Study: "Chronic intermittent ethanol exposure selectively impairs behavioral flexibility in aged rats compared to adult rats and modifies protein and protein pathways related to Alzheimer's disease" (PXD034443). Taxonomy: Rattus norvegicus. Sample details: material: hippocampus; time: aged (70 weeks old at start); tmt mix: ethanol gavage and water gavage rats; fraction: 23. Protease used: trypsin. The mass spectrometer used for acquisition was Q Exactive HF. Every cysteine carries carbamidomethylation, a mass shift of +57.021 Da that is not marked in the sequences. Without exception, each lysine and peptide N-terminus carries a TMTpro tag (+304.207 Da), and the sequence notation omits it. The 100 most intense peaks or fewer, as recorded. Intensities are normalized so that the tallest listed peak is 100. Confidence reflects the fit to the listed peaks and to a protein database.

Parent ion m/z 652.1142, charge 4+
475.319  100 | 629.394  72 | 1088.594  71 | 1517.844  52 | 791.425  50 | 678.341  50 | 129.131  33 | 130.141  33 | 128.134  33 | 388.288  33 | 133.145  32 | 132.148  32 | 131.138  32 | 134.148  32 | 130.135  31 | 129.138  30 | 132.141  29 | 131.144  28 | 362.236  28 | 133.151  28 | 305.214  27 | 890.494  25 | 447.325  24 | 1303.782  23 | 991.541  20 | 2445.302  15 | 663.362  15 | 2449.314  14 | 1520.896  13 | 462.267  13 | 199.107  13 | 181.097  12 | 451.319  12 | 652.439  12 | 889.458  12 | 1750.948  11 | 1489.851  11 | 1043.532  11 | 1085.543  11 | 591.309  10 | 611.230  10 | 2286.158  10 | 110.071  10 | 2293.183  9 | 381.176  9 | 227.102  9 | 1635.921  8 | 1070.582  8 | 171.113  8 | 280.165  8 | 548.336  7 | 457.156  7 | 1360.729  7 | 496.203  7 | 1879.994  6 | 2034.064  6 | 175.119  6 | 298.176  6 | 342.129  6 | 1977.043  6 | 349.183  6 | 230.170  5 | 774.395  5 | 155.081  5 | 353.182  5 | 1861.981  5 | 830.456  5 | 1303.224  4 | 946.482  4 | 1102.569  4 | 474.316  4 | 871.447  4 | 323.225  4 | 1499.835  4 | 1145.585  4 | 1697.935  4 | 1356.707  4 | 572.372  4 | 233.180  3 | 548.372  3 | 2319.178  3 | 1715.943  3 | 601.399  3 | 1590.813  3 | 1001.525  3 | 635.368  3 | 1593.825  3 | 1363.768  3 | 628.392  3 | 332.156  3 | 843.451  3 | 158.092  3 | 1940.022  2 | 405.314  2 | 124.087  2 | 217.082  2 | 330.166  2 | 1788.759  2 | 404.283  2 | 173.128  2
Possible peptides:
- GLPGPEDDKPTVISELSSR, confident
Calculated mass: 2604.4256 Da
Precursor mass error: +0.8 ppm
Precursor neutral mass: 2604.428 Da
Stretches of unproven order: none
Ions assigned: {"175.119": "y1", "349.183": "y3", "462.267": "y4", "591.309": "y5", "678.341": "y6", "791.425": "y7", "890.494": "y8", "991.541": "y9", "1088.594": "y10", "1520.896": "y11", "1635.921": "y12", "1750.948": "y13", "1879.994": "y14", "1977.043": "y15", "2034.064": "y16", "362.236": "b1", "475.319": "b2", "572.372": "b3", "629.394": "b4", "1085.543": "b8", "1517.844": "b9", "1715.943": "b11", "158.092": "y1-NH3", "332.156": "y3-NH3", "774.395": "y7-NH3", "1070.582": "y10-H2O", "1861.981": "y14-H2O", "1499.835": "b9-H2O", "1697.935": "b11-H2O", "447.325": "a2", "601.399": "a4", "1489.851": "a9", "1303.224": "precursor²⁺", "155.081": "internal-PG", "171.113": "internal-PT-CO", "181.097": "internal-PT-H2O", "199.107": "internal-PT", "217.082": "internal-SE", "227.102": "internal-PE", "280.165": "internal-PTV-H2O", "298.176": "internal-PTV", "330.166": "internal-ISE", "342.129": "internal-PED", "381.176": "internal-PGPE", "457.156": "internal-PEDD", "496.203": "internal-PGPED", "548.336": "internal-DK", "611.230": "internal-PGPEDD", "663.362": "internal-DDK", "889.458": "internal-PEDDK", "305.214": "intact tag", "128.134": "reporter ion", "129.131": "reporter ion", "129.138": "reporter ion", "130.135": "reporter ion", "130.141": "reporter ion", "131.138": "reporter ion", "131.144": "reporter ion", "132.141": "reporter ion", "132.148": "reporter ion", "133.145": "reporter ion", "133.151": "reporter ion", "134.148": "reporter ion"}